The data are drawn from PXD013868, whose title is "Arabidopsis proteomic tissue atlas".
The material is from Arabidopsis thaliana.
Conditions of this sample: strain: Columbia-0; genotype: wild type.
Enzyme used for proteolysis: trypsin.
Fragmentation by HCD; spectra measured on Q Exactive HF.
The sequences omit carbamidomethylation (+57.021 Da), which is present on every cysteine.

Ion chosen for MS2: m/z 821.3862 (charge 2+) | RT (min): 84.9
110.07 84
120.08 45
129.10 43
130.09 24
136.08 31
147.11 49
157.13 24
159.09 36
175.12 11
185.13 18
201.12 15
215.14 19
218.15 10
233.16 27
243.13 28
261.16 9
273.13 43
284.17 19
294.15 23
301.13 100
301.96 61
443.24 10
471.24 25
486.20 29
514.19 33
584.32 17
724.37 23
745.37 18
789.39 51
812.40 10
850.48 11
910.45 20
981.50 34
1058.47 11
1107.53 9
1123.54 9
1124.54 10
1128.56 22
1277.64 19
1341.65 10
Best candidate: HYGILNFTCLEM(+15.99)K, probability 0.90
Modified residues: oxidation on M12
Elemental formula: C73H112N18O21S2
Theoretical neutral mass: 1640.7691 Da
Error: -6.8 ppm
Ions assigned:
  110.07 imm. H
  120.08 imm. F
  129.10 y1-H2O
  130.09 y1-NH3
  136.08 imm. Y
  147.11 y1
  215.14 int. LE-CO
  243.13 int. LE
  273.13 a2
  294.15 y2
  301.13 b2
  443.24 a4
  471.24 b4
  584.32 b5
  789.39 parent-CH4SO++
  812.40 parent-H2O++
  1058.47 y8
  1341.65 y11